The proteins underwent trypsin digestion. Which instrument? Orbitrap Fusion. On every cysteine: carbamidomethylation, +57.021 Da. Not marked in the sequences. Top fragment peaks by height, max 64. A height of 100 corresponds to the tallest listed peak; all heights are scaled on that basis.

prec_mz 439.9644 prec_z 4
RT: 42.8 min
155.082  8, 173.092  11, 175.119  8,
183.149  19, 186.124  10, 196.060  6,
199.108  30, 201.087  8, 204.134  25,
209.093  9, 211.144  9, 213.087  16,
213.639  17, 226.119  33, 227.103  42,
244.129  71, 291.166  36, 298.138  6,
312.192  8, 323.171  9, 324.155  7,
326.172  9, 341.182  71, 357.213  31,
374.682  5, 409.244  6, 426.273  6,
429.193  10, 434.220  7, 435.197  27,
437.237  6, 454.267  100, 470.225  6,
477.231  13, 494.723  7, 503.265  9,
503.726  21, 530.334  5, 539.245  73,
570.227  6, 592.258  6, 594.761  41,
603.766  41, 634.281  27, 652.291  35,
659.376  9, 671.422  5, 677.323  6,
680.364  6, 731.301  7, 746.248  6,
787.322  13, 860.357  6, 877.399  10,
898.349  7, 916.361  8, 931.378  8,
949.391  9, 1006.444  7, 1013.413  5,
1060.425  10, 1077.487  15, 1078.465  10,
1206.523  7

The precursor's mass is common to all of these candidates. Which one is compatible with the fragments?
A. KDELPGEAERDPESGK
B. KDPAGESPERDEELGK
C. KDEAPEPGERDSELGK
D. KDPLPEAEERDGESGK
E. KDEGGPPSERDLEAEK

The peptide is KDPLPEAEERDGESGK (D). The b and y ions that match come to 3 for A, 3 for B, 2 for C, 18 for D and 1 for E.

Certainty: high, 99%
What each peak is: 173.092 (EA-CO internal), 183.149 (PL-CO internal), 186.124 (y2-H2O), 201.087 (EA internal), 204.134 (y2), 211.144 (PL internal), 213.087 (DP internal), 226.119 (b2-H2O), 227.103 (b2-NH3), 244.129 (b2), 291.166 (y3), 298.138 (PEA internal), 323.171 (b3-H2O), 324.155 (b3-NH3), 326.172 (DPL internal), 341.182 (b3), 374.682 (y7²⁺), 426.273 (a4), 435.197 (y12³⁺), 437.237 (b4-NH3), 454.267 (b4), 477.231 (y5), 494.723 (y9-H2O²⁺), 503.726 (y9²⁺), 539.245 (y10²⁺), 592.258 (y6), 594.761 (y11-H2O²⁺), 603.766 (y11²⁺), 652.291 (y12²⁺), 680.364 (b6), 877.399 (y8), 1006.444 (y9), 1077.487 (y10), 1206.523 (y11)